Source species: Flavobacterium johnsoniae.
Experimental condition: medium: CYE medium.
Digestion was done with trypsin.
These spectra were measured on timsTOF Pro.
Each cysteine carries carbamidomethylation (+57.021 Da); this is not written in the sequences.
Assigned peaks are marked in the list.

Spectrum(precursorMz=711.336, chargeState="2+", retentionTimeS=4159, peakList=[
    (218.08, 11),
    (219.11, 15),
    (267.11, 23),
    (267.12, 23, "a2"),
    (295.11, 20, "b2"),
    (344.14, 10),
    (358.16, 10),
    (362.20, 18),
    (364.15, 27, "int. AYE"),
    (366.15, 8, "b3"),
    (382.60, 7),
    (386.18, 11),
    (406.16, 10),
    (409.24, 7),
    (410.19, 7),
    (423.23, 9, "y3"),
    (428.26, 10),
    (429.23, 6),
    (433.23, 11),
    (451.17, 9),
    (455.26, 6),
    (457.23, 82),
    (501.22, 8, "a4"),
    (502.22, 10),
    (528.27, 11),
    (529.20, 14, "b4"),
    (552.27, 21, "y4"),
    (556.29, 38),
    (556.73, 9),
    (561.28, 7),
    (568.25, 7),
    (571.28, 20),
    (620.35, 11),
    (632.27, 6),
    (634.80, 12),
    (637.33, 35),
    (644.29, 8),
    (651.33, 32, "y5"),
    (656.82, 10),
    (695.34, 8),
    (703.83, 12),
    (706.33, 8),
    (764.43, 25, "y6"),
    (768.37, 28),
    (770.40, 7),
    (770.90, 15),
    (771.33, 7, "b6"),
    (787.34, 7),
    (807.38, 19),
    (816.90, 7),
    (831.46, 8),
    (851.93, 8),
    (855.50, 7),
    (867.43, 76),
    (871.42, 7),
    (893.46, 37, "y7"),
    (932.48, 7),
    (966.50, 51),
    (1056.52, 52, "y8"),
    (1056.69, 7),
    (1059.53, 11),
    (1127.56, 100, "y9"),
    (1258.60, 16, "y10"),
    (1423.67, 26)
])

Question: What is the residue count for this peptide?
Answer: Its length is 11 residues.

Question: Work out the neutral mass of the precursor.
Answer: It is 1420.657 Da, since (m/z − 1.00728) × 2 gives that value.

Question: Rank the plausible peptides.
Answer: YMAYEIVEFEK (high, 99%)
Probable co-eluting peptide: LDEVVVMGFASQK [z=2] - 362.20 = y3, 457.23 = b4, 556.29 = b5, 637.33 = y6, 768.37 = y7, 867.43 = y8, 966.50 = y9